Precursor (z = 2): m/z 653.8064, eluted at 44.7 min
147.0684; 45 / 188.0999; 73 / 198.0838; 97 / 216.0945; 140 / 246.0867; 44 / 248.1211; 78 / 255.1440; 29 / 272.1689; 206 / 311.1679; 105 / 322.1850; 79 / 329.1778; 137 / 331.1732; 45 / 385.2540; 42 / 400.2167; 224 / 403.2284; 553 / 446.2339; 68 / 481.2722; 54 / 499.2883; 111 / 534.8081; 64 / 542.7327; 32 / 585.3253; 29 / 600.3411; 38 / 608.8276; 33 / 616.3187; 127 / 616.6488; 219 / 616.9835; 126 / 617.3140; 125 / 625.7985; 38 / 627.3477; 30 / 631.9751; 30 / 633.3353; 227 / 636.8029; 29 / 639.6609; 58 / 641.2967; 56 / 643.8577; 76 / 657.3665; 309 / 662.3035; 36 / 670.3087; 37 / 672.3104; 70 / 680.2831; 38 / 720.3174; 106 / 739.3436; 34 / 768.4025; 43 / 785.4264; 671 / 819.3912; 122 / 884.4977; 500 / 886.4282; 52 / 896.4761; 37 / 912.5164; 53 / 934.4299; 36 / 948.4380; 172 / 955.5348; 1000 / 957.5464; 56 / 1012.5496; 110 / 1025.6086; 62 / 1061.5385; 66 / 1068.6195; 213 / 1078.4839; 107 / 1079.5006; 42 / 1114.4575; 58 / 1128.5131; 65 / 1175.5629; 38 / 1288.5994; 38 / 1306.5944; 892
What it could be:
* MGGIEVDAETER	0.50
Precursor neutral mass: 1305.598 Da
Peak labels: 720.32 -> y6 | 819.39 -> y7 | 948.44 -> y8 | 1061.54 -> y9 | 1175.56 -> y11 | 246.09 -> b3 | 1114.46 -> b11-18

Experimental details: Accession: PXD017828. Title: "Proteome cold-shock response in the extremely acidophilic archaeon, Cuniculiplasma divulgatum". In terms of species, the sample is from Cuniculiplasma divulgatum. The sample: strain: S5 (JCM 30642T); material: cells; medium: modified DSMZ medium 88. Proteins were subjected to digestion with trypsin.